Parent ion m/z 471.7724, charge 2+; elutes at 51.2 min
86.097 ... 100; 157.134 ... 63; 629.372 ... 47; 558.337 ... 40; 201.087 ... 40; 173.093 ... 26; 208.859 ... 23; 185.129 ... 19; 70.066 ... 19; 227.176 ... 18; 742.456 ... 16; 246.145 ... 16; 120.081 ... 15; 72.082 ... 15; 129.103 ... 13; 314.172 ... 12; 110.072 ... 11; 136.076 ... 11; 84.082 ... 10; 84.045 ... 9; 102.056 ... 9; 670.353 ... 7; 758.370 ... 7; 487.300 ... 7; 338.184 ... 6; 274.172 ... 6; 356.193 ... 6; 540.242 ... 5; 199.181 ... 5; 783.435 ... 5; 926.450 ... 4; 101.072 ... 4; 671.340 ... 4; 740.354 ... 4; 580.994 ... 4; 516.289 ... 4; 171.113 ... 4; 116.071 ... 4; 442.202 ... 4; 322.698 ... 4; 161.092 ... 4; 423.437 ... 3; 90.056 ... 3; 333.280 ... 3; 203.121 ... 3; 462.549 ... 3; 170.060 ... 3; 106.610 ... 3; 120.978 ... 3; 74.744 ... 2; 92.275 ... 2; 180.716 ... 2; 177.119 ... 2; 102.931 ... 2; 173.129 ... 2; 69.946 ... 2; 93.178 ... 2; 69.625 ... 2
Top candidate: AELAAAQRL
Posterior probability: 45%
Alternatives: AELAQRIAA, probability 40%
Precursor neutral mass: 941.530 Da
Fragment ions (first sequence): 84.045 [E-H2O immonium], 86.097 [L/I immonium], 101.072 [Q immonium], 102.056 [E immonium], 157.134 [internal-LA-CO], 173.093 [a2], 185.129 [internal-LA], 201.087 [b2], 314.172 [b3], 487.300 [y4], 558.337 [y5], 629.372 [y6], 742.456 [y7]

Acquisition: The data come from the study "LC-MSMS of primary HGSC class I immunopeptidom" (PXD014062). Organism of origin: Homo sapiens. Recorded for this sample: material: ovarian tumor tissue; clinical group: high-grade serous ovarian carcinoma; extract: MHC class I immunoprecipitated peptides (W6/32). Sample preparation did not include digestion with a protease. The mass spectrometer was Q Exactive HF.